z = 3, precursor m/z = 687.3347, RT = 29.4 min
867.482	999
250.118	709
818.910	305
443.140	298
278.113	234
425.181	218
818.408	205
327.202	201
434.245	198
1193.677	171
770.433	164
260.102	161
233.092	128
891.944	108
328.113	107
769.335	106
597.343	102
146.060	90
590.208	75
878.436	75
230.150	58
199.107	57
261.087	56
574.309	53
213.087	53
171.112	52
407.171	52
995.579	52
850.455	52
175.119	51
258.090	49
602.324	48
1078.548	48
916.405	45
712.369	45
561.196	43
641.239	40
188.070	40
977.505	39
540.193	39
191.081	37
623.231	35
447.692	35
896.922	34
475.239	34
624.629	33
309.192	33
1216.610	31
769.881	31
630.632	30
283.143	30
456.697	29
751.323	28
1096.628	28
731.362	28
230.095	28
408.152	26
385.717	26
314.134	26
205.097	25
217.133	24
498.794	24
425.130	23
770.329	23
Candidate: NYFPDDDPTKPPVVNWR
Assignment confidence: 99%
Alternatives: none close
Modified residues: none | Elemental formula: C95H134N24O28 | Monoisotopic mass: 2058.9799 Da | Explained intensity: 80% | Bond coverage: 12 of 16 | Protein: Homoserine O-acetyltransferase (metAA, A3DGI7) | Position in protein: 262-278
What each peak is: 867.482 y7; 250.118 a2; 818.910 y14^2 iso1; 443.140 internal PDDD; 278.113 b2; 425.181 b3; 818.408 y14^2; 327.202 internal PTK; 434.245 y7^2; 1193.677 y10; 770.433 y6; 260.102 b2-H2O; 891.944 y15^2; 328.113 internal PDD; 597.343 y10^2; 230.150 internal TK; 199.107 internal PT; 261.087 b2-NH3; 574.309 y4; 213.087 internal PD; 171.112 internal PT-CO; 407.171 b3-H2O; 995.579 y8; 850.455 y7-NH3; 175.119 y1; 712.369 y12^2; 641.239 internal PDDDPT; 540.193 internal PDDDP; 475.239 y3; 309.192 internal PTK-H2O; 769.881 y13^2; 1096.628 y9; 408.152 b3-NH3; 385.717 y6^2; 314.134 internal DPT

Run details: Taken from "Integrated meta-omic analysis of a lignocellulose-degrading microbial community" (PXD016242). The sample: organism: SEM1b microbial consortium (Ruminiclostridium thermocellum, Coprothermobacter proteolyticus, Methanothermobacter thermautotrophicus and others); material: cells from culture; medium: spruce cellulose medium; time: 13 h. enzyme=trypsin. Instrument and fragmentation method: Q Exactive, HCD.